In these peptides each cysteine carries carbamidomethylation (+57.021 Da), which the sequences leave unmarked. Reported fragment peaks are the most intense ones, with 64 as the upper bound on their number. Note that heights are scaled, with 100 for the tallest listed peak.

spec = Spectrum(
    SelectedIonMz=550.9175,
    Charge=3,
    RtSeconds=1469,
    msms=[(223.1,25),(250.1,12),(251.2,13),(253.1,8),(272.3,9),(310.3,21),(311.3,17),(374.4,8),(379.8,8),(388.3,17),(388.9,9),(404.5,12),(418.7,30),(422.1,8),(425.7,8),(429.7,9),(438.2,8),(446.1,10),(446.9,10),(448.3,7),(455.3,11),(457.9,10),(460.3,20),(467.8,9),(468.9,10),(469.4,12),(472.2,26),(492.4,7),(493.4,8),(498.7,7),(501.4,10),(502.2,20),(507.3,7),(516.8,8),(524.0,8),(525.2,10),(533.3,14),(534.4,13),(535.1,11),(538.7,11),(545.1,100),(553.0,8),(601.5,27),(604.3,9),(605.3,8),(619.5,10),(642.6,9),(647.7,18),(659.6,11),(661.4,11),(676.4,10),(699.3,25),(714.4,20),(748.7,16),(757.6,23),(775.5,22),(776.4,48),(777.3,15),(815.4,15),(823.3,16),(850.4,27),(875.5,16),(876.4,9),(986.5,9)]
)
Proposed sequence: HDDSEDHTIEPLSR
Conf.: secure
Formula: C67H103N21O28; Intensity explained: 29%; Bonds covered: 6 of 13; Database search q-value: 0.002; Protein match: Zinc finger protein 185 (Zfp185, G5E8W8); Location: 45-58; Protein's organism: Mus musculus; Measured neutral mass: 1649.731 Da; Stretches of unproven order: S4-H7, I9-E10, P11-R14
Peak identities: b2 253.1, b7^2 418.7, y4-NH3 or b4 455.3, b8-H2O^2 460.3, b8^2 469.4, y4 472.2, b9-H2O^2 516.8, parent-H2O^3 545.1, y11^2 642.6, y6 714.4, y13^2 757.6, y7 815.4

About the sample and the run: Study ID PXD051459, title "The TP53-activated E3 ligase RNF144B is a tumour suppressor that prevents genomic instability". Species sampled: Mus musculus. The sample: material: oncogene-expressing (E1A, HRas G12V) mouse embryonic fibroblasts; genotype: Rnf144b knockdown (shRNA); medium: DMEM with 10% FBS. The digest was prepared with trypsin. Fragmentation was carried out by HCD, with Orbitrap Eclipse as the instrument. MS2 resolution: low (0.5 m/z tolerance).